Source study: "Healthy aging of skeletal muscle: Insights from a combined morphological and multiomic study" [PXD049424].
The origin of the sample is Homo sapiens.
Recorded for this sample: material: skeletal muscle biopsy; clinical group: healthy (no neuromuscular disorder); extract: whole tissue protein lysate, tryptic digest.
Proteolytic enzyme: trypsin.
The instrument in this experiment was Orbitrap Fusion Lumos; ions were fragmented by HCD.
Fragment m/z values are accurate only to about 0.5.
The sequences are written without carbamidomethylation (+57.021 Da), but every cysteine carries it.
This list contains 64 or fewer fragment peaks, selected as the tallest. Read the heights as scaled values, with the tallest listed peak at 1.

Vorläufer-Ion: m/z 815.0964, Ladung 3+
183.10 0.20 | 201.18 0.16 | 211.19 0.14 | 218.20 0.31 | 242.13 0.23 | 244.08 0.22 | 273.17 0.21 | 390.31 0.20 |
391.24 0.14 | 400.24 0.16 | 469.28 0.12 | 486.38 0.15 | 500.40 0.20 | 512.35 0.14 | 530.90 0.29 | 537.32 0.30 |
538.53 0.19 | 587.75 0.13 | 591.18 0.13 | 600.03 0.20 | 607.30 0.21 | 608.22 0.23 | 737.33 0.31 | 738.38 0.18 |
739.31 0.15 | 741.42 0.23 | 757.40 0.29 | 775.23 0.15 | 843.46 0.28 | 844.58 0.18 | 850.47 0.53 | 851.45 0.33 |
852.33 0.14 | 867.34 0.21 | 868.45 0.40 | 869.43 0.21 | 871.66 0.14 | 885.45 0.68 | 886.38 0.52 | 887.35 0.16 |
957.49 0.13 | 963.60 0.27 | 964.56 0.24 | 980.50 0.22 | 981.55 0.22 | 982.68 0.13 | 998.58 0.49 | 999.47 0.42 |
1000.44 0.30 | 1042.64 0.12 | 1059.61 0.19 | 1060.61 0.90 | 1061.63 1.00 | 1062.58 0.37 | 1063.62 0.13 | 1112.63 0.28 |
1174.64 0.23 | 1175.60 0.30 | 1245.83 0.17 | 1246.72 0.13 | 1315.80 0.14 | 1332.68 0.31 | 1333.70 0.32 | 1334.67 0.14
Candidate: IQGTLEDQIISANPLLEAFGN(deam)AK
Assignment confidence: confident, 98%
Precursor error: +1.3 ppm
Explained intensity: 51%
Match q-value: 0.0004
From protein: Myosin-2 (MYH2, Q9UKX2)
Position in protein: 215-237
Marked peaks:
y2 +AK 218.20
y4 +GN(deam) 390.31
y5 +F 537.32
y6 +A 608.22
y7 +E 737.33
y8 +L 850.47
y9 +L 963.60
y10 +P 1060.61
y10++ 530.90
y11 +N 1174.64
y11++ 587.75
y13 +SA 1332.68
b2 +IQ 242.13
b4 +GT 400.24
b7 +LED 757.40
b8 +Q 885.45
b9 +I 998.58
b11++ +IS 600.03
y2-NH3 201.18
y10-H2O 1042.64
b8-NH3 868.45
b9-H2O 980.50
b9-NH3 981.55
y7 M+1 738.38
y8 M+1 851.45
b8-NH3 M+1 869.43
b9-NH3 M+1 982.68
y13 M+1 1333.70